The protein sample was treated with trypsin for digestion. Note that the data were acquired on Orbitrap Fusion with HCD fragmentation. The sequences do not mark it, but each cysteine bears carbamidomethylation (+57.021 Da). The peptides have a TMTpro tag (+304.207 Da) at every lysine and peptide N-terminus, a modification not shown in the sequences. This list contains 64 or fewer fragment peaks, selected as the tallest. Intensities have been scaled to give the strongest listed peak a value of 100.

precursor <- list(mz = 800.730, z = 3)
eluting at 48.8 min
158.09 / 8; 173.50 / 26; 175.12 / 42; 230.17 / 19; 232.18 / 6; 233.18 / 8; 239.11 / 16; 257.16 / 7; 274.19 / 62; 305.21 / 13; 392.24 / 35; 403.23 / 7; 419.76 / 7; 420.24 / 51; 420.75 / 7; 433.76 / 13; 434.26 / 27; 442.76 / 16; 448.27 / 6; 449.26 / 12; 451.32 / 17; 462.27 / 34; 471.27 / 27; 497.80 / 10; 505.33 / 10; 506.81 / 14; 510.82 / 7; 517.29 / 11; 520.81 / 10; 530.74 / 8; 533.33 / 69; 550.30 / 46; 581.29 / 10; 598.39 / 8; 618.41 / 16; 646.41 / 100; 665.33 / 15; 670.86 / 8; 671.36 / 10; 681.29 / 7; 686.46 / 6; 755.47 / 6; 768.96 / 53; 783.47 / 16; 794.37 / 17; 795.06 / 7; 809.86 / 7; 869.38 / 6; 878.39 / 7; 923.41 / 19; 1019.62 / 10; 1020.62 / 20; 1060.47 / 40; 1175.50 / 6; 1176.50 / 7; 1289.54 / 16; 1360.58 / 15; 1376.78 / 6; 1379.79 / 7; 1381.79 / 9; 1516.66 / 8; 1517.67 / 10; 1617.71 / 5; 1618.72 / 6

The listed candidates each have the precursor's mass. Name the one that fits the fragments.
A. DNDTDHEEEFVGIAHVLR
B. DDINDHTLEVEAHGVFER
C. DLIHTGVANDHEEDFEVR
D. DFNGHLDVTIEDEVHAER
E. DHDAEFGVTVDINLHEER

C
b and y ions with a match: 2 for A, 3 for B, 23 for C, 2 for D and 2 for E.

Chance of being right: 99%
Matched peaks: 646.41 (b3), 533.33 (b2), 274.19 (y2), 420.24 (b1), 550.30 (y4), 175.12 (y1), 1060.47 (y8), 392.24 (b4^2), 462.27 (b6-18^2), 471.27 (b6^2), 923.41 (y7), 794.37 (y6), 1289.54 (y10), 783.47 (b4), 442.76 (b5^2), 618.41 (a3), 239.11 (internal-HT), 1360.58 (y11), 665.33 (y5), 433.76 (b5-18^2), 305.21 (whole tag), 520.81 (b7^2), 505.33 (a2), 1517.67 (y13+i), 671.36 (b10^2+i), 670.86 (b10^2), 1516.66 (y13), 158.09 (y1-17), 530.74 (y8^2), 1176.50 (y9+i), 257.16 (y2-17), 795.06 (precursor-17^3), 403.23 (y3), 1175.50 (y9), 869.38 (y15-17^2), 1618.72 (y14+i), 755.47 (a4), 1617.71 (y14)